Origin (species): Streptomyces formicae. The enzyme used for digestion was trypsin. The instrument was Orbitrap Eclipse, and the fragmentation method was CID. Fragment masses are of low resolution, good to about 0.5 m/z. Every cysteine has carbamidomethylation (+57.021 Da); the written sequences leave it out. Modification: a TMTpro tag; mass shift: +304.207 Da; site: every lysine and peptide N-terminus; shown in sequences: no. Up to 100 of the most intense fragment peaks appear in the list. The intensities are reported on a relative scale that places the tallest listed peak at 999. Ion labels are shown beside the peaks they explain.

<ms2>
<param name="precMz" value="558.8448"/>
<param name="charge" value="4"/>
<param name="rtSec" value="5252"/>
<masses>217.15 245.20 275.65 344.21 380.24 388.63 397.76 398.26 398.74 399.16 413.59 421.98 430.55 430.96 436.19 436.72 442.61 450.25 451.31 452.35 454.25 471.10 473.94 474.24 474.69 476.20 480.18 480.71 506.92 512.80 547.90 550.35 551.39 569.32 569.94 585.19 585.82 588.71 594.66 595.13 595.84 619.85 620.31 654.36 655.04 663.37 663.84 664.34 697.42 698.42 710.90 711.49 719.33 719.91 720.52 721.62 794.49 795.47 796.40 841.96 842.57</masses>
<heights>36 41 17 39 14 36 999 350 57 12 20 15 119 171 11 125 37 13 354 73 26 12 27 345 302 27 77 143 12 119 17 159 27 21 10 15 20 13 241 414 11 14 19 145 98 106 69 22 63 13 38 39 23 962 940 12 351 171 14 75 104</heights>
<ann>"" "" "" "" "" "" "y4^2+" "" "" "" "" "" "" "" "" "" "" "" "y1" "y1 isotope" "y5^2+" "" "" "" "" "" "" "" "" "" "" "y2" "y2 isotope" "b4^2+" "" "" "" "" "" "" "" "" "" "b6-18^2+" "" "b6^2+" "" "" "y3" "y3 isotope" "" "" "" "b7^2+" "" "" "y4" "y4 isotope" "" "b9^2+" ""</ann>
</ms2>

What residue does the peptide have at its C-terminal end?
Lysine, i.e. K.

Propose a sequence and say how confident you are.
DKVWTSLPFVK (99%)

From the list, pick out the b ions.
b4, b6, b7 and b9.

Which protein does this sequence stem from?
Ferric hydroxamate ABC transporter, periplasmic substrate binding protein FhuD (KY5_0692c, A0A291Q1U5), residues 285 to 295; the same sequence is also encoded elsewhere (other genes: 1).

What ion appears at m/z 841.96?
m/z: 841.96 | Ion: b9^2+ | Description: the first 9 residues (DKVWTSLPF), charge 2+